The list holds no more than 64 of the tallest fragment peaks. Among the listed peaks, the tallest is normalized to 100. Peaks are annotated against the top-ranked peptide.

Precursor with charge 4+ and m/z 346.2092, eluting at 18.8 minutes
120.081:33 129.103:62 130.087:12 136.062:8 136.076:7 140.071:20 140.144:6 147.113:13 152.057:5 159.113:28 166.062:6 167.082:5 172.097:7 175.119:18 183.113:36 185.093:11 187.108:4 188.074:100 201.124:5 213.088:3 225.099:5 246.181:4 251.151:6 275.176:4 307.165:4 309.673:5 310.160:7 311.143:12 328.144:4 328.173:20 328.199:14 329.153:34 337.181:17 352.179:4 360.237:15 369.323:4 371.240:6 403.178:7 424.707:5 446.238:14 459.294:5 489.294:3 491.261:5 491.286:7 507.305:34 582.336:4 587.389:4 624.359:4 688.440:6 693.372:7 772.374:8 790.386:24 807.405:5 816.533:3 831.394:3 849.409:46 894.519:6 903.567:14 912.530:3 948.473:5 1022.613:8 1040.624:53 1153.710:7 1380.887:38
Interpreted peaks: 129.103 = y1-H2O, 130.087 = y1-NH3, 147.113 = y1, 201.124 = a2, 246.181 = y2, 459.294 = y4, 587.389 = y5, 688.440 = y6, 816.533 = y7, 903.567 = y8, 1040.624 = y9, 1153.710 = y10
Potential peptides:
1. EVIHSKTKVNVK, probability 99%
Elemental formula: C61H108N18O18
Monoisotopic mass: 1380.8089 Da
Bond coverage: 9 of 11
Protein match: PHD finger protein 3 (PHF3, Q92576)
Residues: 515-526
Protein's organism: Homo sapiens
Neutral mass: 1380.808 Da

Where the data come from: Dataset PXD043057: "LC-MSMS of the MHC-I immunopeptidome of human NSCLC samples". In terms of species, the sample is from Homo sapiens. Sample conditions: material: lung tumor tissue; clinical group: non-small cell lung carcinoma; extract: MHC class I immunoprecipitation (W6/32), eluted peptides. No protease was added before measurement. The instrument was orbitrap.